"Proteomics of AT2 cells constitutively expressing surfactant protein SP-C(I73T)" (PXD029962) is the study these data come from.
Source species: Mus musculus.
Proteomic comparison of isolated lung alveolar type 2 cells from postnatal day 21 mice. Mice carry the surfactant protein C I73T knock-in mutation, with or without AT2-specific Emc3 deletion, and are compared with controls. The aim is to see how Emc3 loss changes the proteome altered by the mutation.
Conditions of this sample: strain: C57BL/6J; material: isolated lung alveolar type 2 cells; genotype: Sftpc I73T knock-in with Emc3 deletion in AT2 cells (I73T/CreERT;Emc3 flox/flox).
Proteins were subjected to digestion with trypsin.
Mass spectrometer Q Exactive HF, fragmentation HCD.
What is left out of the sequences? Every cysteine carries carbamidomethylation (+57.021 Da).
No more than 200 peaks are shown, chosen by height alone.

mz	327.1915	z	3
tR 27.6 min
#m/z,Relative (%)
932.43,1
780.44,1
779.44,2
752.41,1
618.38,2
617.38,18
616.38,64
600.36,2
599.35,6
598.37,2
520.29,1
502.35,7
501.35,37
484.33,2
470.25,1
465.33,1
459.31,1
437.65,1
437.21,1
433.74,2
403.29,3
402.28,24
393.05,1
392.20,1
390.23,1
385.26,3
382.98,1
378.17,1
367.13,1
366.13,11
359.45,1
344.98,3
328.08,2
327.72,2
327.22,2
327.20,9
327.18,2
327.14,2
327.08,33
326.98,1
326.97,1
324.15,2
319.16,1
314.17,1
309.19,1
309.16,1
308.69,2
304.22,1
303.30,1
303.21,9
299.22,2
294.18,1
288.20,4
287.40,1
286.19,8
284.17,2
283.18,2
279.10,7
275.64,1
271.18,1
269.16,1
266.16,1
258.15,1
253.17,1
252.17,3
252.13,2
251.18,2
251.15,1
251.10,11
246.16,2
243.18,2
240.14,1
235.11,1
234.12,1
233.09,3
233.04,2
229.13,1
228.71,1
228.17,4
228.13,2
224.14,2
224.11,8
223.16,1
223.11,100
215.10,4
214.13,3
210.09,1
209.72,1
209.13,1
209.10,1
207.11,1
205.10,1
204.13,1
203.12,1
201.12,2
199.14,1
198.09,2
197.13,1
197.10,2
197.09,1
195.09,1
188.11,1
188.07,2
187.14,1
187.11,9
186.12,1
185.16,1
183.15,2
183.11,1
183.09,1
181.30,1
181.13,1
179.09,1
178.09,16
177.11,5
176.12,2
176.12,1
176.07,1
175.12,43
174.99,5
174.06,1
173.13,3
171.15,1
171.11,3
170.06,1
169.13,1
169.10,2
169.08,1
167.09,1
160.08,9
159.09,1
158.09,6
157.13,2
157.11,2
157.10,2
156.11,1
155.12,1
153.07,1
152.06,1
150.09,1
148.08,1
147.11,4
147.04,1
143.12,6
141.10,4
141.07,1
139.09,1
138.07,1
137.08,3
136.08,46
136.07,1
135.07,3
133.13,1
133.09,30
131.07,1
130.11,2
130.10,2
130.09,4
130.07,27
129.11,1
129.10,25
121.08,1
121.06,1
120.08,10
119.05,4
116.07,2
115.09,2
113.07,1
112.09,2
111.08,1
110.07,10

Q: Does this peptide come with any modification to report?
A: No.

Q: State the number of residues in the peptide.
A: 8 amino acid residues.

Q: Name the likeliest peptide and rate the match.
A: ISYDVVKR
Match probability: 99%
Close rivals: -

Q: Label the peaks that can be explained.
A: 112.09: imm R-17, 136.08: imm Y, 137.08: imm Y isotope, 157.11: y1-18, 158.09: y1-17, 173.13: a2, 175.12: y1, 176.12: y1 isotope, 183.11: b2-18, 201.12: b2, 251.18: y4^2+, 286.19: y2-17, 303.21: y2, 304.22: y2 isotope, 308.69: y5^2+, 309.19: y5^2+ isotope, 314.17: internal DVV, 366.13: internal SYD, 367.13: internal SYD isotope, 378.17: internal YDV, 385.26: y3-17, 390.23: y6^2+, 402.28: y3, 403.29: y3 isotope, 433.74: y7^2+, 484.33: y4-17, 501.35: y4, 502.35: y4 isotope, 598.37: y5-18, 599.35: y5-17, 600.36: y5-17 isotope, 616.38: y5, 617.38: y5 isotope, 618.38: y5 2nd isotope, 779.44: y6, 780.44: y6 isotope

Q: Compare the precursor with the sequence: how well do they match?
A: Error in ppm: +2.9 (calculated m/z 327.1906).

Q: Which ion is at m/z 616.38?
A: The signal at m/z 616.38 is annotated y5: the last 5 residues (DVVKR), charge 1+.